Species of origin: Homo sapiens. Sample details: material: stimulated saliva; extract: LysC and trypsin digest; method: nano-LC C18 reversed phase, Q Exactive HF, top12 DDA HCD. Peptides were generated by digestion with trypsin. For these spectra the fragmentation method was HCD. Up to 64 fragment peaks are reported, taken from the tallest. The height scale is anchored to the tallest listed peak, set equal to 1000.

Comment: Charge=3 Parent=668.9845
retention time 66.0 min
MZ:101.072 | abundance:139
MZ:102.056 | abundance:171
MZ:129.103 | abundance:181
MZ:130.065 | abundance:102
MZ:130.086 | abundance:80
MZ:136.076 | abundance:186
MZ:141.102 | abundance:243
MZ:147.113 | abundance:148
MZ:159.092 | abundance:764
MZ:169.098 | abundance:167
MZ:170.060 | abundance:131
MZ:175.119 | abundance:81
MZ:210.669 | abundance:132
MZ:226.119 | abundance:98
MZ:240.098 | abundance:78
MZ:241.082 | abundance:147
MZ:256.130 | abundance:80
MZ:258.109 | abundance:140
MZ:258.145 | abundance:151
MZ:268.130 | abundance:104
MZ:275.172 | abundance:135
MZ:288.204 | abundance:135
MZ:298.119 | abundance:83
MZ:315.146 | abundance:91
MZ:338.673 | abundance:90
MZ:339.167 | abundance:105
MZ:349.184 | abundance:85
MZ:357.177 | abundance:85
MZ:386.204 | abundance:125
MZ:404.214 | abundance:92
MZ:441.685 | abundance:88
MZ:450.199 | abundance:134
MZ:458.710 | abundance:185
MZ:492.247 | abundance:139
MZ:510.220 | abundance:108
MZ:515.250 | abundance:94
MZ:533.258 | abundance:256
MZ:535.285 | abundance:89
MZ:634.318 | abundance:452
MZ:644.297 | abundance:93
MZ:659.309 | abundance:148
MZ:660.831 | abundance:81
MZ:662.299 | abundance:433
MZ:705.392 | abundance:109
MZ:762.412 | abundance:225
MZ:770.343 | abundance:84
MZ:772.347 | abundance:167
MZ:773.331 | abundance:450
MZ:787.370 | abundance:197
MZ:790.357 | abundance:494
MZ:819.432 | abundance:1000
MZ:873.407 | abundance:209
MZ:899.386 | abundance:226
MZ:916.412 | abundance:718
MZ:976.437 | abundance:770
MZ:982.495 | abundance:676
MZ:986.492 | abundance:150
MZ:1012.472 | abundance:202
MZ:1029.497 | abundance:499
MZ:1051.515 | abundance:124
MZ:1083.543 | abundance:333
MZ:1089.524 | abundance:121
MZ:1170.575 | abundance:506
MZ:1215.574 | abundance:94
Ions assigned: 147.113 = y1+ +K, 275.172 = y2+ +Q, 404.214 = y3+ +E, 533.258 = y4+ +E, 662.299 = y5+ +E, 790.357 = y6+ +Q, 976.437 = y7+ +W, 1089.524 = y8+ +L, 659.309 = b5+, 787.370 = b6+ +Q, 916.412 = b7+ +E, 458.710 = b7++, 1029.497 = b8+ +L, 515.250 = b8++, 1215.574 = b9+ +W, 129.103 = y1-H2O+, 130.086 = y1-NH3+, 258.145 = y2-NH3+, 386.204 = y3-H2O+, 772.347 = y6-H2O+, 773.331 = y6-NH3+, 770.343 = b6-NH3+, 899.386 = b7-NH3+, 450.199 = b7-NH3++, 1012.472 = b8-NH3+, 240.098 = int EQ-H2O, 258.109 = int EQ, 315.146 = int WQ, 101.072 = immonium Q, 102.056 = immonium E, 159.092 = immonium W
Leading candidate: SR(cit)REEQELWQEEEQK
Match confidence: 60%
Also possible: SRR(cit)EEQELWQEEEQK, 35%
The doubt is over which residue is modified.
Protein: Trichohyalin (TCHH, Q07283)
Organism: Homo sapiens
Observed mass: 2003.932 Da